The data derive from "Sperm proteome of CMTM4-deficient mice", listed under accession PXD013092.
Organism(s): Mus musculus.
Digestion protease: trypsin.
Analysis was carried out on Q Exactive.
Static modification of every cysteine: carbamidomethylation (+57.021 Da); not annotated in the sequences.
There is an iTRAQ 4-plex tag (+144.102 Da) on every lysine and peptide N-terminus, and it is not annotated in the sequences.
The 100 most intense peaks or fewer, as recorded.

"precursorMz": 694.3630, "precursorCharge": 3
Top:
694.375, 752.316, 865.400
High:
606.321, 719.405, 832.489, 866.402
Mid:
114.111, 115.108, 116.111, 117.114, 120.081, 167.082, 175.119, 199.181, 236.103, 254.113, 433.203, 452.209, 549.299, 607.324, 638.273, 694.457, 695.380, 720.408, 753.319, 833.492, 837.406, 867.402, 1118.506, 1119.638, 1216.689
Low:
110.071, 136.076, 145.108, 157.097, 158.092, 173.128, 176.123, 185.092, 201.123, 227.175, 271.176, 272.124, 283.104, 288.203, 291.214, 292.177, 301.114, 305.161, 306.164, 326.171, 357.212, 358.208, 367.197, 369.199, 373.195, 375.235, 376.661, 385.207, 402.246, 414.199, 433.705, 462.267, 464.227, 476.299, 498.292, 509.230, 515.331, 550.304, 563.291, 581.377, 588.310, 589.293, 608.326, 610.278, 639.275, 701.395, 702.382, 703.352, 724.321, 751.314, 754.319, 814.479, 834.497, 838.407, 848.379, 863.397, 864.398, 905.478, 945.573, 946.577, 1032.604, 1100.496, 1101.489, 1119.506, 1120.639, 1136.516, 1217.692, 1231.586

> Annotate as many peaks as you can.
114.111 reporter, 115.108 reporter, 116.111 reporter, 117.114 reporter, 120.081 imm F, 145.108 intact tag, 157.097 int PS-CO, 158.092 y_1-NH3+, 167.082 int PS-H2O, 173.128 int SI-CO, 175.119 y_1+, 176.123 y_1+ M+1, 185.092 int PS, 199.181 int IL-CO, 201.123 int SI, 227.175 int IL, 254.113 int PSS-H2O, 271.176 y_2-NH3+, 272.124 int PSS, 283.104 int GEN-H2O, 288.203 y_2+, 292.177 b_1+, 301.114 int GEN, 358.208 y_3-NH3+, 375.235 y_3+, 385.207 int LPSS, 414.199 int GENL, 452.209 b_2+, 462.267 y_4+, 498.292 int PSSIL, 509.230 b_3+, 549.299 y_5+, 550.304 y_5+ M+1, 588.310 y_6-H2O+, 589.293 y_6-NH3+, 606.321 y_6+, 607.324 y_6+ M+1, 608.326 y_6+ M+2, 610.278 a_4+, 638.273 b_4+, 639.275 b_4+ M+1, 701.395 y_7-H2O+, 702.382 y_7-NH3+, 719.405 y_7+, 720.408 y_7+ M+1, 724.321 a_5+, 752.316 b_5+, 753.319 b_5+ M+1, 754.319 b_5+ M+2, 814.479 y_8-H2O+, 832.489 y_8+, 833.492 y_8+ M+1, 834.497 y_8+ M+2, 837.406 a_6+, 838.407 a_6+ M+1, 848.379 b_6-NH3+, 865.400 b_6+, 866.402 b_6+ M+1, 867.402 b_6+ M+2, 945.573 y_9+, 946.577 y_9+ M+1, 1032.604 y_10+, 1118.506 b_9-H2O+, 1119.506 b_9-H2O+ M+1, 1119.638 y_11+, 1120.639 y_11+ M+1, 1136.516 b_9+, 1216.689 y_12+, 1217.692 y_12+ M+1, 1231.586 b_10-H2O+

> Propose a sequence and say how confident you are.
FCGENLPSSILIGSSSIR
Confidence: 99%

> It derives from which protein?
Ovochymase-2 (Ovch2, Q7M761), residues 383 to 400.